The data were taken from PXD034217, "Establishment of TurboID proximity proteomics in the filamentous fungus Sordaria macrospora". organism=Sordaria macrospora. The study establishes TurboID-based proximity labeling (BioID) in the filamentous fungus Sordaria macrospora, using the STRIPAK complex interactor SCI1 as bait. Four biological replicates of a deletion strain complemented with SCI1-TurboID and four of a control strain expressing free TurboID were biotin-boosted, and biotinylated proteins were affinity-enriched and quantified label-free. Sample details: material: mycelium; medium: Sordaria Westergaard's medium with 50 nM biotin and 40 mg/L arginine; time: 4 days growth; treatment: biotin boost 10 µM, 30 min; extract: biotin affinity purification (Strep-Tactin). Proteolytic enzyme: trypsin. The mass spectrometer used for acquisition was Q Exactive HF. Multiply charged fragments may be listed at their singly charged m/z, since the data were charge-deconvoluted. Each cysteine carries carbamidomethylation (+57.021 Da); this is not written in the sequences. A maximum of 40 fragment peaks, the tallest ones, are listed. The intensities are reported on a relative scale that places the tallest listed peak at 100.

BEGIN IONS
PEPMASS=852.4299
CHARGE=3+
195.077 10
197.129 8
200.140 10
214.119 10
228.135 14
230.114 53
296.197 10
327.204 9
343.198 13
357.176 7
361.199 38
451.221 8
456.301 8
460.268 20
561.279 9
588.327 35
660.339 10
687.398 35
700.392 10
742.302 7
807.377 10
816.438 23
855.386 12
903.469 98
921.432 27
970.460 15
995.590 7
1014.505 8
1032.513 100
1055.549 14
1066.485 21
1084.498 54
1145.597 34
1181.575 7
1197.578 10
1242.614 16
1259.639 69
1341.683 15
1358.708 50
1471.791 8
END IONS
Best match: TQITSFENYIVNLESEVQVWR
Reliability: almost certain
Mods: none
Chemical formula: C115H175N29O37
Explained intensity: 85%
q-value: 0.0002
Protein match: Kinesin-like protein (SMACR_04781, A0A8S9A8R2)
Organism: Sordaria macrospora
Observed mass: 2554.268 Da
Peak assignments:
m/z 200.140: NL-CO internal
m/z 214.119: VN internal
m/z 228.135: NL internal
m/z 230.114: b2
m/z 327.204: IVN internal
m/z 343.198: b3
m/z 357.176: NLE internal
m/z 361.199: y2
m/z 460.268: y3
m/z 588.327: y4
m/z 660.339: b6-H2O
m/z 687.398: y5
m/z 816.438: y6
m/z 903.469: y7
m/z 921.432: b8
m/z 1014.505: y8-H2O
m/z 1032.513: y8
m/z 1066.485: b9-H2O
m/z 1084.498: b9
m/z 1145.597: y9
m/z 1197.578: b10
m/z 1242.614: y10-NH3
m/z 1259.639: y10
m/z 1341.683: y11-NH3
m/z 1358.708: y11
m/z 1471.791: y12